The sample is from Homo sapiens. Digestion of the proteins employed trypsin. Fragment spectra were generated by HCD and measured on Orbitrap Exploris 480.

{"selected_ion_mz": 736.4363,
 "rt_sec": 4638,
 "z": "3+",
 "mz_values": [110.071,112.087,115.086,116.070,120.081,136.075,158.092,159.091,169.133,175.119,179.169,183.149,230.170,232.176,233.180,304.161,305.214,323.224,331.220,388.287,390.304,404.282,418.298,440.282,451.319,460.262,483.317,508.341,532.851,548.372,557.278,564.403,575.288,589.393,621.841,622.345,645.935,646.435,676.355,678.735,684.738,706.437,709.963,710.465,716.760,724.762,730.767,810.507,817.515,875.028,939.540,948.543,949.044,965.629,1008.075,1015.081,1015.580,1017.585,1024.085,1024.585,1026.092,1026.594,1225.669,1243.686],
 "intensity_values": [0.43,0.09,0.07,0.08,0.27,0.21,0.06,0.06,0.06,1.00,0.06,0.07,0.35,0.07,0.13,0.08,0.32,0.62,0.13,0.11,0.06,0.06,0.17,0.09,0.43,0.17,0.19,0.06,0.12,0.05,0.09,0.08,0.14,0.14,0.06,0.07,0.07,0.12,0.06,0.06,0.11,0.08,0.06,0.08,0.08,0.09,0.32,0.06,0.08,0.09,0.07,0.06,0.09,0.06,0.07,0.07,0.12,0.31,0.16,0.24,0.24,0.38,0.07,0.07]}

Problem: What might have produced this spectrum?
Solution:
1. [+304.2071]-LK[+304.2071]DVLLQVDDERR (0.99)

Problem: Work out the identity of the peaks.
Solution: y1 = 175.119, whole tag = 305.214, precursor-17^3 = 730.767, b3^2 = 483.317, b1 = 418.298, y3 = 460.262, b5^2 = 589.393, y4 = 575.288, y2 = 331.220, b4^2 = 532.851, y4-18 = 557.278, imm. R-17 = 112.087, b7^2 isotope = 710.465, b6^2 = 645.935, y10^2 isotope = 622.345, y10^2 = 621.841, y1-17 = 158.092, b3 = 965.629, b7^2 = 709.963, a1 = 390.304

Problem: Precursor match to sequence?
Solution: Calculated m/z: 736.4383; error: -2.7 ppm.

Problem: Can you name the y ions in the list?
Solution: y1, y2, y3, y4 and y10.

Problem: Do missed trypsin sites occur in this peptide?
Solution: 2; cleavage was missed after K2 and R12.